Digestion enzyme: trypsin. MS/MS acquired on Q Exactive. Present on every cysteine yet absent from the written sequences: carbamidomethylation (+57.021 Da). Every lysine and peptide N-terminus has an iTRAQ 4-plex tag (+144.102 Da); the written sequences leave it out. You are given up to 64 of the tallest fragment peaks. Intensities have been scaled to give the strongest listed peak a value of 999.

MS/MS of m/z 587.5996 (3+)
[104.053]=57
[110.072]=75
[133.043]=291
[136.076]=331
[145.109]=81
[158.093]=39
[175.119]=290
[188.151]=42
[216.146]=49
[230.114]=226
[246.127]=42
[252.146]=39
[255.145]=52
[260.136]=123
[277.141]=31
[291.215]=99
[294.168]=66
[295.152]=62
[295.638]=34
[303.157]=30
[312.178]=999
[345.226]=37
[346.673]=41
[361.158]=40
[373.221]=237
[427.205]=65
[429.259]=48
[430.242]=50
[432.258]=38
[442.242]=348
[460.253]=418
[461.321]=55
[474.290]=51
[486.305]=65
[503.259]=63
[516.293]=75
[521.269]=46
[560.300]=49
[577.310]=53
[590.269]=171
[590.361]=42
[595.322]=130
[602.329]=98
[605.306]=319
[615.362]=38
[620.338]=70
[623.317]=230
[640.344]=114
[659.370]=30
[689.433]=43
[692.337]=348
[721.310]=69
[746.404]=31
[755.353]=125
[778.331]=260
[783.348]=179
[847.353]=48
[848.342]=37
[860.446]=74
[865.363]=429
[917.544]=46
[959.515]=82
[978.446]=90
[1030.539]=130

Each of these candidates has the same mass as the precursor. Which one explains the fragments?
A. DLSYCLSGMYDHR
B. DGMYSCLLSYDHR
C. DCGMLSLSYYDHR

Pick A, DLSYCLSGMYDHR.

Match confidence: 99%
Assignments: 104.053: imm(M); 110.072: imm(H); 133.043: imm(C(cam)); 136.076: imm(Y); 145.109: whole tag; 158.093: y1-NH3+; 175.119: y1+; 260.136: b1+; 294.168: y2-H2O+; 295.152: y2-NH3+; 295.638: y4++; 312.178: y2+; 345.226: a2+; 361.158: y5++; 373.221: b2+; 427.205: y3+; 432.258: a3+; 442.242: b3-H2O+; 460.253: b3+; 590.269: y4+; 595.322: a4+; 605.306: b4-H2O+; 623.317: b4+; 721.310: y5+; 755.353: a5+; 778.331: y6+; 783.348: b5+; 847.353: y7-H2O+; 848.342: y7-NH3+; 865.363: y7+; 978.446: y8+